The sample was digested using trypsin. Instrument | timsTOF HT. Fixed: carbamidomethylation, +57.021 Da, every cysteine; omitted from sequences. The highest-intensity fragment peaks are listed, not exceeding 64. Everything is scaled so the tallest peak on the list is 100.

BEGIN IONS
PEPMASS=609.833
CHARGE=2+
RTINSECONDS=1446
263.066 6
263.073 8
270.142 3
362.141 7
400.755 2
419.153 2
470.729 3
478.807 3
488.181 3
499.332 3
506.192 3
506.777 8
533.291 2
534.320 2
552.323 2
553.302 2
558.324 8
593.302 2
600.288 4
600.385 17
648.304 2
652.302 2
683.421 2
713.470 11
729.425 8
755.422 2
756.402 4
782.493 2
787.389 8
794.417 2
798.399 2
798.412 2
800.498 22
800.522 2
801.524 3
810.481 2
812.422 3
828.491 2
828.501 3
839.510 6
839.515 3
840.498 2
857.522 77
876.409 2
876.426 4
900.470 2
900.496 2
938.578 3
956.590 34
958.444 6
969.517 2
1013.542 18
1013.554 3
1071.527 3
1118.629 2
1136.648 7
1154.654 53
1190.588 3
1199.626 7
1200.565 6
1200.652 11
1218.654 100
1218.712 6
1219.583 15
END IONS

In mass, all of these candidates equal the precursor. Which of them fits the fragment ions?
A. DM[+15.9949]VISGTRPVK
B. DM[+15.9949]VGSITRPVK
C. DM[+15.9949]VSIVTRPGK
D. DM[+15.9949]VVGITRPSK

Candidate B.

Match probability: 99%
Peak annotations:
ion	m/z
b2	263.073
b3	362.141
y7 2+	400.755
y9 2+	478.807
b5-H2O	488.181
y4	499.332
b5	506.192
y10 2+	552.323
y5	600.385
y6	713.470
y7-H2O	782.493
y7	800.498
y8-H2O	839.510
y8-NH3	840.498
y8	857.522
b8	876.426
y9-H2O	938.578
y9	956.590
precursor	1218.654